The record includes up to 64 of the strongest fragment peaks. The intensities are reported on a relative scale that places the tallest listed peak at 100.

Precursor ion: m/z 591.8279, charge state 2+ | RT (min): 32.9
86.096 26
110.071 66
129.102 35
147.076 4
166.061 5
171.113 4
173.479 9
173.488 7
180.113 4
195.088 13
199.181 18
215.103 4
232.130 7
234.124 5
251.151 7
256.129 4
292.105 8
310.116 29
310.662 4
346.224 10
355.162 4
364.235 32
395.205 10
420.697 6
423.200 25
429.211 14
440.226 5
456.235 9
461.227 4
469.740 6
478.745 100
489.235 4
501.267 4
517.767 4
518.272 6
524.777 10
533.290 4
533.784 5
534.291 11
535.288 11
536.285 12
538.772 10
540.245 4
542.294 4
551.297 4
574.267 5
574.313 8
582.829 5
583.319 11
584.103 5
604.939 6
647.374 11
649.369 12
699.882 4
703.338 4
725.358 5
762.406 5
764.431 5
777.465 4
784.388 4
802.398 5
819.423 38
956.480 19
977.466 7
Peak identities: 232.130 [y2], 534.291 [y5], 647.374 [y6], 762.406 [y7], 819.423 [y8], 956.480 [y9], 478.745 [y9(2+)], 535.288 [y10(2+)], 364.235 [b3], 536.285 [b5], 649.369 [b6], 777.465 [b7], 533.290 [b10(2+)], 215.103 [y2-NH3], 802.398 [y8-NH3], 469.740 [y9-H2O(2+)], 346.224 [b3-H2O], 518.272 [b5-H2O], 524.777 [b10-NH3(2+)], 199.181 [a2], 582.829 [precursor-H2O(2+)], 583.319 [precursor-NH3(2+)], 195.088 [HG internal], 251.151 [LH internal], 310.116 [HGD internal], 423.200 [LHGD internal], 86.096 [imm L/I], 110.071 [imm H]
Assignment: LLHGDIKSSNV
P(correct): 85%
Lower-ranked matches: LIHGDIKSSNV, probability 15%
I/L variants: identical fragment masses.
Calculated monoisotopic mass: 1181.6404 Da | Precursor mass error: +0.7 ppm | Matched intensity: 68% | Order taken from the database: none

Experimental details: The sample derives from Homo sapiens. Recorded for this sample: run type: fraction series; strain: SK-N-MC expressing HLA-A*02:01; material: cells; health: Ewing sarcoma; treatment: interferon gamma; dose: 100 IU/mL; time: 24 h; extract: HLA class I peptides (bb7.2 immunoprecipitation); fraction: 3. Keep in mind that nobody digested this sample with a protease before measuring it. Tandem mass spectra were obtained on Orbitrap Fusion by means of HCD fragmentation.